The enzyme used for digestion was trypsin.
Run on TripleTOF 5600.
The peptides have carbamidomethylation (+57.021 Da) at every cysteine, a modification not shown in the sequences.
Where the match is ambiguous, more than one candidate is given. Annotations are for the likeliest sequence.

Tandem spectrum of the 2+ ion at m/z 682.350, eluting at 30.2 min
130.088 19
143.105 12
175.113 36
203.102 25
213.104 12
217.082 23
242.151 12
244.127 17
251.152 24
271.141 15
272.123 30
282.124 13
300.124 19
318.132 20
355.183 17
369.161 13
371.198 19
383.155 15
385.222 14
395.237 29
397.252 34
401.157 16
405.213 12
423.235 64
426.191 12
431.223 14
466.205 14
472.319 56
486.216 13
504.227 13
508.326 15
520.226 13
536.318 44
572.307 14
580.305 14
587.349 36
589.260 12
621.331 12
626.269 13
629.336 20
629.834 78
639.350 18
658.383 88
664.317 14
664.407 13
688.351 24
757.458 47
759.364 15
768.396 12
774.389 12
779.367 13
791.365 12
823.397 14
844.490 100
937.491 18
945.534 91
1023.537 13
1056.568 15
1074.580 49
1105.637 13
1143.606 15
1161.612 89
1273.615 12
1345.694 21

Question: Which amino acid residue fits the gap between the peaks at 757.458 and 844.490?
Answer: The residue mass of serine (S) is 87.032, which matches the gap of 87.032.

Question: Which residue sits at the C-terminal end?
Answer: R, arginine.

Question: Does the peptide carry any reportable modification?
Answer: No.

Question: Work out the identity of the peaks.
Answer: 203.102 (b2) | 217.082 (internal-SE) | 272.123 (b3-H2O) | 318.132 (internal-TSE) | 472.319 (y4) | 520.226 (b5) | 572.307 (y11-H2O 2+) | 587.349 (y5) | 658.383 (y6) | 757.458 (y7) | 759.364 (b8-H2O) | 844.490 (y8) | 945.534 (y9) | 1056.568 (y10-H2O) | 1074.580 (y10) | 1143.606 (y11-H2O) | 1161.612 (y11)

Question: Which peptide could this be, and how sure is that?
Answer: TTSETSVADALLR (prob. 99%)

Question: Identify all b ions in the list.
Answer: b2 and b5.

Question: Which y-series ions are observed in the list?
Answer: y4, y5, y6, y7, y8, y9, y10 and y11.